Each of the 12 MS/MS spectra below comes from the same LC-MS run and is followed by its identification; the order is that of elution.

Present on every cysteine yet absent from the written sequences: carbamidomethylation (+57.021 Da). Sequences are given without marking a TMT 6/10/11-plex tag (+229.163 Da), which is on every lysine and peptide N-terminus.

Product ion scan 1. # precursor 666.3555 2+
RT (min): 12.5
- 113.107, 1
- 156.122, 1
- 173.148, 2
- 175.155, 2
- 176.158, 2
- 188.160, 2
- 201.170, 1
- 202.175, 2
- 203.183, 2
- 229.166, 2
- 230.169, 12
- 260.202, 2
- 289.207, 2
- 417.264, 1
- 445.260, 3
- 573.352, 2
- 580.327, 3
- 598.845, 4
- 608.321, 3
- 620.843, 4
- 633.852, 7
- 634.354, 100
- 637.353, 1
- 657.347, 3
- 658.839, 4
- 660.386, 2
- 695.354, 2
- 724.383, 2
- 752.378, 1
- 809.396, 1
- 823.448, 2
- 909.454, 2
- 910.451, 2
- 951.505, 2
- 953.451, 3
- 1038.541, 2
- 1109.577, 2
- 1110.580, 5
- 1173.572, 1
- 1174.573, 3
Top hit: SGAYSGGM(ox)K
Assignment confidence: 90%
Theoretical neutral mass: 1330.6957 Da | Explained intensity: 71% | Bonds covered: 5 of 8 | Residues the ladder does not order: S1-A3, M8-K9
Peak identities: 230.169 whole tag; 289.207 a1; 417.264 a3; 445.260 b3; 573.352 y4-CH4SO; 580.327 y3; 608.321 b4; 634.354 precursor-CH4SO++; 637.353 y4; 657.347 precursor-H2O++; 660.386 y5-CH4SO; 695.354 b5; 724.383 y5; 752.378 b6; 809.396 b7; 823.448 y6-CH4SO; 951.505 y8-CH4SO

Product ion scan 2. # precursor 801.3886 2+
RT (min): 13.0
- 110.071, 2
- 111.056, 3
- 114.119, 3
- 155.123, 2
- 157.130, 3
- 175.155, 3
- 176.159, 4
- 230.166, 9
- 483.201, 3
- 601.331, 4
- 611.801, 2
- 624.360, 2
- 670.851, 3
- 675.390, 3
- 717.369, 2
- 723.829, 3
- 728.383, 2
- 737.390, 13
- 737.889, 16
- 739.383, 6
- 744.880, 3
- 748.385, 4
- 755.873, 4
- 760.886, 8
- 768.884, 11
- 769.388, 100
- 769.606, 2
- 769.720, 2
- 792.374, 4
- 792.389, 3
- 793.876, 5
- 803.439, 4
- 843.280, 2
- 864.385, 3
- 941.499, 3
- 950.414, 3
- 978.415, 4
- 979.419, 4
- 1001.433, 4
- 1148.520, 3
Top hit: SHFM(ox)DDM(ox)TK
Assignment confidence: 90%
Theoretical neutral mass: 1600.7631 Da | Explained intensity: 51% | Bonds covered: 4 of 8 | Residues the ladder does not order: S1-H2, M4-D5, M7-K9
Peak identities: 110.071 imm. H; 601.331 b3; 624.360 y3; 675.390 y4-CH4SO; 739.383 y4; 769.388 precursor-CH4SO++; 792.389 precursor-H2O++; 978.415 b6; 979.419 b6 isotope; 1001.433 y6; 1148.520 y7

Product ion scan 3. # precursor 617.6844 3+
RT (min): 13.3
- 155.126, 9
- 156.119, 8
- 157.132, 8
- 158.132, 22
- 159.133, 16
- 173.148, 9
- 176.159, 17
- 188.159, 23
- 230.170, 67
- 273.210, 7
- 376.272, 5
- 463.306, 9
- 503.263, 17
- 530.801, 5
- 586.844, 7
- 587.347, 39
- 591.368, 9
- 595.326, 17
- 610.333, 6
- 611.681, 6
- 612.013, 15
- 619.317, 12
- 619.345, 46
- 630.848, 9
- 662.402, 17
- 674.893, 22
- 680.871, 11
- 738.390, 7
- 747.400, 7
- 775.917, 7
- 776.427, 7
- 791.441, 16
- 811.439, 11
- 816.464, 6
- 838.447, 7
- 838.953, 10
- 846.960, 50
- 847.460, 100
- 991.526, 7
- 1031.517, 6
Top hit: ASDKAEEAQSK
Assignment confidence: 99%
Theoretical neutral mass: 1850.0354 Da | Explained intensity: 35% | Bonds covered: 8 of 10 | Residues the ladder does not order: S2-D3, A5-E6
Peak identities: 230.170 whole tag; 273.210 a1; 376.272 y1; 463.306 y2; 503.263 b3; 530.801 b6++; 591.368 y3; 595.326 b7++; 611.681 precursor-H2O+++; 612.013 precursor-NH3+++; 630.848 b8++; 662.402 y4; 674.893 y8++; 738.390 b10++; 775.917 y10++; 791.441 y5; 991.526 y7

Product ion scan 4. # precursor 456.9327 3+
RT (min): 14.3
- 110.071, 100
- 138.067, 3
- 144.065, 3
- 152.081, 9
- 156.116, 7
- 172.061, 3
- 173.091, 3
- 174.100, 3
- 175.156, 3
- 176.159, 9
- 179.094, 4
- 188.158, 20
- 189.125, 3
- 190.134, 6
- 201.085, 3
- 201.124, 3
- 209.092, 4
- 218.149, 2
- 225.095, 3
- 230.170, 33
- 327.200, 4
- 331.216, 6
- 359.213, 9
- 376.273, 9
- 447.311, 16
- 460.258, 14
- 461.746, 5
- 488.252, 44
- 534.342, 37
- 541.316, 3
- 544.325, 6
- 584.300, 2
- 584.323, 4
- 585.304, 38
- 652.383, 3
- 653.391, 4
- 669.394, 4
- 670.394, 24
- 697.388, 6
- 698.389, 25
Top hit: EEPLHSAK
Assignment confidence: 99%
Theoretical neutral mass: 1367.7815 Da | Explained intensity: 76% | Bonds covered: 7 of 7 | Residues the ladder does not order: none
Peak identities: 110.071 imm. H; 230.170 whole tag; 327.200 y4-H2O++; 331.216 a1; 359.213 b1; 376.273 y1; 447.311 y2; 460.258 a2; 461.746 b6++; 488.252 b2; 534.342 y3; 585.304 b3; 653.391 y4-H2O; 670.394 a4; 698.389 b4

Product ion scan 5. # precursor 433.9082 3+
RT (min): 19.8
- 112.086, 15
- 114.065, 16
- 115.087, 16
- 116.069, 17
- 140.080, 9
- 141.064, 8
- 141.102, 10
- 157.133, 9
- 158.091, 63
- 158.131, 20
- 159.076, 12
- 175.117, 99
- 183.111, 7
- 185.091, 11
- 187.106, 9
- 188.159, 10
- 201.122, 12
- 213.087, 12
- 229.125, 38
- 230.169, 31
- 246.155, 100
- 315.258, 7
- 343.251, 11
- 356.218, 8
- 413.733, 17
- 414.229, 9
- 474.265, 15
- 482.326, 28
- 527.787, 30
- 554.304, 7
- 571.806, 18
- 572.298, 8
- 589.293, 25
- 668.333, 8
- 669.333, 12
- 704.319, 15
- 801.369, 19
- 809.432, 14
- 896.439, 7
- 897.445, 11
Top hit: IRPDDLDAR
Assignment confidence: 99%
Theoretical neutral mass: 1298.7146 Da | Explained intensity: 71% | Bonds covered: 7 of 8 | Residues the ladder does not order: L6-D7
Peak identities: 112.086 imm. R-NH3; 158.091 y1-NH3; 175.117 y1; 185.091 int. PD-CO; 213.087 int. PD; 229.125 y4-NH3++; 230.169 whole tag; 246.155 y2; 315.258 a1; 343.251 b1; 356.218 b4++; 413.733 b5++; 474.265 y4; 482.326 b2-NH3; 527.787 b7++; 554.304 b8-H2O++; 589.293 y5; 704.319 y6; 801.369 y7; 809.432 b5-NH3

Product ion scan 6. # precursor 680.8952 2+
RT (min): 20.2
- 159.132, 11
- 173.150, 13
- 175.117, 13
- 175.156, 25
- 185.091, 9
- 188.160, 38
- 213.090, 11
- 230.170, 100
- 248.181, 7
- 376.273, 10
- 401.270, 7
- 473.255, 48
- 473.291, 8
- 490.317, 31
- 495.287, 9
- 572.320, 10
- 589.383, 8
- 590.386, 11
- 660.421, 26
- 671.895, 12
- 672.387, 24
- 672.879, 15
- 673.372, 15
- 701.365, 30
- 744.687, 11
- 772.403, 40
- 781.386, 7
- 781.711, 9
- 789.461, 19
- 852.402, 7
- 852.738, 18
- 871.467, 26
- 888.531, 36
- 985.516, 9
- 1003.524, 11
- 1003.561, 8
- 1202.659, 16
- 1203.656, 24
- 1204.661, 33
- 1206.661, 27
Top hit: GADVEAVNK
Assignment confidence: 99%
Theoretical neutral mass: 1359.7764 Da | Explained intensity: 58% | Bonds covered: 7 of 8 | Residues the ladder does not order: G1-A2
Peak identities: 230.170 whole tag; 376.273 y1; 473.255 b3; 473.291 y2-NH3; 490.317 y2; 572.320 b4; 589.383 y3; 660.421 y4; 671.895 precursor-H2O++; 672.387 precursor-NH3++; 673.372 a5; 701.365 b5; 772.403 b6; 789.461 y5; 871.467 b7; 888.531 y6; 985.516 b8; 1003.561 y7

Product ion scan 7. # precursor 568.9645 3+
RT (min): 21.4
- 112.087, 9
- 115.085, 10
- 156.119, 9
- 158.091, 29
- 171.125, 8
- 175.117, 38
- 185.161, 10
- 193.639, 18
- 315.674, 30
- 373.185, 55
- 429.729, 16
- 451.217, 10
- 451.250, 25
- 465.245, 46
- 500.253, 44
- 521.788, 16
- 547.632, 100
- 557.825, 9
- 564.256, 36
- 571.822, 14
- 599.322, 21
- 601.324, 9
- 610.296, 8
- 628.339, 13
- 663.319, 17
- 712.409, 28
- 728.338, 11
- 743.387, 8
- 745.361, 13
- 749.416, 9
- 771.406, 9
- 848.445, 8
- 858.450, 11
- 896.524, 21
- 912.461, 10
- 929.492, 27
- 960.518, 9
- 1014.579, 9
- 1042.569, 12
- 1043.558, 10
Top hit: REDDIAIVNAGM(ox)R
Assignment confidence: 99%
Theoretical neutral mass: 1703.8828 Da | Explained intensity: 80% | Bonds covered: 9 of 12 | Residues the ladder does not order: E2-D3, A10-M12
Peak identities: 112.087 imm. R-NH3; 158.091 y1-NH3; 175.117 y1; 193.639 b1++; 315.674 b3++; 373.185 b4++; 429.729 b5++; 465.245 b6++; 500.253 y5-CH4SO; 521.788 b7++; 547.632 precursor-CH4SO+++; 564.256 y5; 599.322 y6-CH4SO; 628.339 b9++; 663.319 y6; 712.409 y7-CH4SO; 728.338 b4-NH3; 745.361 b4; 858.450 b5; 896.524 y9-CH4SO; 912.461 b6-NH3; 929.492 b6; 960.518 y9; 1014.579 a7; 1042.569 b7

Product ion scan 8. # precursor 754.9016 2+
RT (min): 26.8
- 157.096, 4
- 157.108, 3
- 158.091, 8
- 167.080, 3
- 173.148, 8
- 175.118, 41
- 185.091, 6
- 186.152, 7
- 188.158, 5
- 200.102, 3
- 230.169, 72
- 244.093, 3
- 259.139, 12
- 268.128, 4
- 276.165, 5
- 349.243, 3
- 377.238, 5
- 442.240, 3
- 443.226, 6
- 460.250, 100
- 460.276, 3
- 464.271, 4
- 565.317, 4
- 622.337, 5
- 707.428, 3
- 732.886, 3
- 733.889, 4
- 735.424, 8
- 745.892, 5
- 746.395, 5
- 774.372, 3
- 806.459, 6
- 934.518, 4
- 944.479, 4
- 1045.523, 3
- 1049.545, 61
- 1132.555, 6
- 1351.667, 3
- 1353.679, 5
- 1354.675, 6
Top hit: FSTGLAQDPSTR
Assignment confidence: 99%
Theoretical neutral mass: 1507.7834 Da | Explained intensity: 89% | Bonds covered: 10 of 11 | Residues the ladder does not order: P9-S10
Peak identities: 157.096 int. PS-CO; 157.108 y1-H2O; 158.091 y1-NH3; 167.080 int. PS-H2O; 175.118 y1; 185.091 int. PS; 200.102 int. AQ; 230.169 whole tag; 244.093 int. QD; 259.139 y2-NH3; 276.165 y2; 349.243 a1; 377.238 b1; 442.240 y4-H2O; 443.226 y4-NH3; 460.250 y4; 464.271 b2; 565.317 b3; 622.337 b4; 707.428 a5; 735.424 b5; 745.892 precursor-H2O++; 746.395 precursor-H2O++ isotope; 774.372 y7; 806.459 b6; 934.518 b7; 944.479 y9; 1045.523 y10; 1049.545 b8; 1132.555 y11

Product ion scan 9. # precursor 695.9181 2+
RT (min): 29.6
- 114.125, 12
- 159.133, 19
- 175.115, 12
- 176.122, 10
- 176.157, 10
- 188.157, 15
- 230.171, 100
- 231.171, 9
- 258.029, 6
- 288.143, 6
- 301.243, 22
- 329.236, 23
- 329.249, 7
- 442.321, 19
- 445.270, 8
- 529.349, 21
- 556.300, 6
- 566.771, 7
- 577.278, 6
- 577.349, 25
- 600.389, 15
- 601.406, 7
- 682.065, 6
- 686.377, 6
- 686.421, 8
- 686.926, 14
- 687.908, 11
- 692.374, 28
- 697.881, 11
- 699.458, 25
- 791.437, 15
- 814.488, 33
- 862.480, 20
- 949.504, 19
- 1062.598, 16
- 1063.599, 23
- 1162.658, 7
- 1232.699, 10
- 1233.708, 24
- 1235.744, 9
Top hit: VLSAVDSNK
Assignment confidence: 99%
Theoretical neutral mass: 1389.8233 Da | Explained intensity: 59% | Bonds covered: 6 of 8 | Residues the ladder does not order: S7-K9
Peak identities: 230.171 whole tag; 301.243 a1; 329.236 b1; 442.321 b2; 529.349 b3; 577.349 y3; 600.389 b4; 692.374 y4; 699.458 b5; 791.437 y5; 814.488 b6; 862.480 y6; 949.504 y7; 1062.598 y8

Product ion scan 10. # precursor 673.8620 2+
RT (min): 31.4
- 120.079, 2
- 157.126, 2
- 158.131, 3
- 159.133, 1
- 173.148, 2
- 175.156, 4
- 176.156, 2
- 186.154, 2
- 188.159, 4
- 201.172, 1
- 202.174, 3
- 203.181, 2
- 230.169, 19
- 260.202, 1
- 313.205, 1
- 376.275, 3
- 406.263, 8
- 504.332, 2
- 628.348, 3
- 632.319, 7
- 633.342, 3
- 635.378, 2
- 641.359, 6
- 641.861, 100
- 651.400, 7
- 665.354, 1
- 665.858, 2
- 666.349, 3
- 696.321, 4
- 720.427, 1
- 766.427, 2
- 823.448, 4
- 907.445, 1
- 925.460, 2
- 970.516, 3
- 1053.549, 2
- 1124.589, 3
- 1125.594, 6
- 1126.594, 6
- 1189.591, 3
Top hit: M(ox)FGDFQK
Assignment confidence: 90%
Theoretical neutral mass: 1345.7106 Da | Explained intensity: 66% | Bonds covered: 6 of 6 | Residues the ladder does not order: none
Peak identities: 120.079 imm. F; 230.169 whole tag; 376.275 y1; 504.332 y2; 632.319 b4-CH4SO; 641.861 precursor-CH4SO++; 651.400 y3; 696.321 b4; 766.427 y4; 823.448 y5; 907.445 b6-CH4SO; 970.516 y6

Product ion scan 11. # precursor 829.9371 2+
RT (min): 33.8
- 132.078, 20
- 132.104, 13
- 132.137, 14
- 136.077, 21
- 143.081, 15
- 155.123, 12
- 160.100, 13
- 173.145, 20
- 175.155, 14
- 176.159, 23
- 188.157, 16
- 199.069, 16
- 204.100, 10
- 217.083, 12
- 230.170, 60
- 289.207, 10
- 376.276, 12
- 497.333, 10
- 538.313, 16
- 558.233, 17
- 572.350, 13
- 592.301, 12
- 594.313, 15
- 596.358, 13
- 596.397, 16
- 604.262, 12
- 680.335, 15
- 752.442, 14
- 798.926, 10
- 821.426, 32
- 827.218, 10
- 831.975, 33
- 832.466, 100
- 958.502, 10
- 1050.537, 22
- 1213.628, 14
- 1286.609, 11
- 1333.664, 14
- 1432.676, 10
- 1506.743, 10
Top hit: SEFSPEDVYK
Assignment confidence: 90%
Theoretical neutral mass: 1657.8605 Da | Explained intensity: 23% | Bonds covered: 3 of 9 | Residues the ladder does not order: S1-E2, F3-S4, P5-Y9
Peak identities: 136.077 imm. Y; 230.170 whole tag; 289.207 a1; 376.276 y1; 680.335 b4; 821.426 precursor-NH3++; 1213.628 y8

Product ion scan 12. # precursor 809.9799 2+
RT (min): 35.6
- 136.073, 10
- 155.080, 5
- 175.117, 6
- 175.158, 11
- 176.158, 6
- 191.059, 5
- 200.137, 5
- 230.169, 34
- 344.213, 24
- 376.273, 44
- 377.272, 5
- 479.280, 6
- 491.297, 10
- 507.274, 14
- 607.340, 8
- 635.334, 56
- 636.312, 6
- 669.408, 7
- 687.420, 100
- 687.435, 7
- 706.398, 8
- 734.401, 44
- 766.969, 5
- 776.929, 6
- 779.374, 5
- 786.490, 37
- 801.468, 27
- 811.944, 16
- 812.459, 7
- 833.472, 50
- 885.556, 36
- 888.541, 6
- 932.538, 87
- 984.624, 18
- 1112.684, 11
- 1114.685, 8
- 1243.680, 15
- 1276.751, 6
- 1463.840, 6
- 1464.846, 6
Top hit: NYQVVVPVDK
Assignment confidence: 99%
Theoretical neutral mass: 1617.9496 Da | Explained intensity: 83% | Bonds covered: 8 of 9 | Residues the ladder does not order: P7-V8
Peak identities: 136.073 imm. Y; 230.169 whole tag; 344.213 b1; 376.273 y1; 479.280 a2; 491.297 y2; 507.274 b2; 607.340 a3; 635.334 b3; 669.408 y4-H2O; 687.420 y4; 734.401 b4; 786.490 y5; 801.468 precursor-NH3++; 833.472 b5; 885.556 y6; 932.538 b6; 984.624 y7; 1112.684 y8; 1243.680 b9

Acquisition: The sample: organism: Haematococcus pluvialis; material: extracellular vesicles from culture medium; treatment: high light (350 µmol/m2/s) and sodium acetate (45 mM) stress; extract: exosome protein extraction kit, tryptic peptides; method: TMT labelling, HPLC fractionation, LC-MS/MS. Proteins were digested with trypsin.